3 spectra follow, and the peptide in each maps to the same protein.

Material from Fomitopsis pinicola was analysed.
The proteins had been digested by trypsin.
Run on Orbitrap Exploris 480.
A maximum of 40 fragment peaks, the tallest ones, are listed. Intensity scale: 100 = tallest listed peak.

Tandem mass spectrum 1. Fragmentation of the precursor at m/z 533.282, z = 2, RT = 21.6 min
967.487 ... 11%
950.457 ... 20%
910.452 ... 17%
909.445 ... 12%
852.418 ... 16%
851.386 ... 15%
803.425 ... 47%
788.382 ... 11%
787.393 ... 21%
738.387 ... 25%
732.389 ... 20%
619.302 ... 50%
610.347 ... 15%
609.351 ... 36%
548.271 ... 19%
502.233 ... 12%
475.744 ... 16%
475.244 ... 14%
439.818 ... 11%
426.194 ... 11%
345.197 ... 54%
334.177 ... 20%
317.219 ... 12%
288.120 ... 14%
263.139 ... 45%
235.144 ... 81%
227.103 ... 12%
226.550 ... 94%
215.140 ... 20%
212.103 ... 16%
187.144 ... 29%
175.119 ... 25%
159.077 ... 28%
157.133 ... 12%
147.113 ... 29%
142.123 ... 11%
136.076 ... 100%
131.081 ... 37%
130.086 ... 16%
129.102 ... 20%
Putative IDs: {"VYAIAGSQEK": "firm"}
Marked peaks: {"129.10": "y(1)-18", "130.09": "y(1)-17", "136.08": "imm. Y", "147.11": "y(1)", "235.14": "a(2)", "263.14": "b(2)", "334.18": "b(3)", "548.27": "y(5)", "619.30": "y(6)", "732.39": "y(7)", "803.43": "y(8)"}

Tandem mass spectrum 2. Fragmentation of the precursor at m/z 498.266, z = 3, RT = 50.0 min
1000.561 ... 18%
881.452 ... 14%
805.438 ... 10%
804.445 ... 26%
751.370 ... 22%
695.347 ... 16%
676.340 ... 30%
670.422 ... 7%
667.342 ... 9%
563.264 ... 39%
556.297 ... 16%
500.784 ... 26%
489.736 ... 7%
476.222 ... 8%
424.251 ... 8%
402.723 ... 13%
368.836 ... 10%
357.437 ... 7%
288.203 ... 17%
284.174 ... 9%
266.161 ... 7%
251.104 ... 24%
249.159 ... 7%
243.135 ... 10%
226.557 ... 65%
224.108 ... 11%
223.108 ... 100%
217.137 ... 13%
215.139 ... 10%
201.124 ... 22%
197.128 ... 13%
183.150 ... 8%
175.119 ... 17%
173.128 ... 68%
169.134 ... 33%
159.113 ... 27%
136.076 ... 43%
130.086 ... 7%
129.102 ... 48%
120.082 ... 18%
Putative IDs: {"SYIEPVKIGEAMR": "firm"}
Marked peaks: {"136.08": "imm. Y", "169.13": "PV-28 internal", "175.12": "y(1)", "197.13": "PV internal", "215.14": "IE-28 internal", "223.11": "a(2)", "243.14": "IE internal", "251.10": "b(2)", "402.72": "y(7)(2+)", "500.78": "y(9)(2+)", "556.30": "y(10)-18(2+)", "563.26": "y(5)", "676.34": "y(6)", "804.45": "y(7)", "1000.56": "y(9)"}

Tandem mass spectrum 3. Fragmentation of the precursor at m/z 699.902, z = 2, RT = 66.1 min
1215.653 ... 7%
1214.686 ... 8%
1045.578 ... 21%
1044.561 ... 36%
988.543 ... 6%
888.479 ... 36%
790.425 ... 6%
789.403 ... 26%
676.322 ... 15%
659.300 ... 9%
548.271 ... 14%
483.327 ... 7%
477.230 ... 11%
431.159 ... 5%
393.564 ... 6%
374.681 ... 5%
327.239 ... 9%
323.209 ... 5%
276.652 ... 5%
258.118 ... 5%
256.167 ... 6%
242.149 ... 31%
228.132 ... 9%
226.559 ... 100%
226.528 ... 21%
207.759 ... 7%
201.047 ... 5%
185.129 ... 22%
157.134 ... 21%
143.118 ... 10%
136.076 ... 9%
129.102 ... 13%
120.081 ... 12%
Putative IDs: {"ALGLGVVIQAGEGSK": "firm"}
Marked peaks: {"129.10": "y(1)-18", "157.13": "a(2)", "185.13": "b(2)", "228.13": "GLG internal", "242.15": "b(3)", "256.17": "GVV internal", "477.23": "y(5)", "548.27": "y(6)", "659.30": "y(7)-17", "676.32": "y(7)", "789.40": "y(8)", "888.48": "y(9)", "1044.56": "y(11)", "1214.69": "y(13)"}

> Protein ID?
Enoyl reductase (ER) domain-containing protein (FOMPIDRAFT_1023311, S8EDX8, Fomitopsis schrenkii).

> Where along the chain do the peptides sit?
SYIEPVKIGEAMR (62-74), ALGLGVVIQAGEGSK (75-89), VYAIAGSQEK (178-187).

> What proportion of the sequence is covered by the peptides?
11% (38 of 342 residues).